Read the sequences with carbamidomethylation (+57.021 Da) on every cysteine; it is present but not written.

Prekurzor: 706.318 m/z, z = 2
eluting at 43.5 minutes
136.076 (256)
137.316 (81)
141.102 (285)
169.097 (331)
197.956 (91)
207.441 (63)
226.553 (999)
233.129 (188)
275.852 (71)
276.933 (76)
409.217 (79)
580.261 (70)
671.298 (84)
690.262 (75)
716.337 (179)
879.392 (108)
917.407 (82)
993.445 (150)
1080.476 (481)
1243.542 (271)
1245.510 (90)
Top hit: APYSNYNYTRY (almost certain, 99%)
Formula: C65H86N16O20
Intensity explained: 50%
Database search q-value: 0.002
Precursor neutral mass: 1410.621 Da
Residues the ladder does not order: A1-P2, N7-Y11
Fragment annotation:
y8 1080.476
b2 169.097
a2 141.102
y9 1243.542
imm. Y 136.076
y5 716.337
y7 993.445
y6 879.392

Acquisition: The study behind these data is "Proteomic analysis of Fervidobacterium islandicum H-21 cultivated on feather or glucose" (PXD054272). The material is from Fervidobacterium islandicum. Sample details: strain: H-21; genome: CP126499. Protein digestion was performed with trypsin. Instrument = Orbitrap Exploris 480.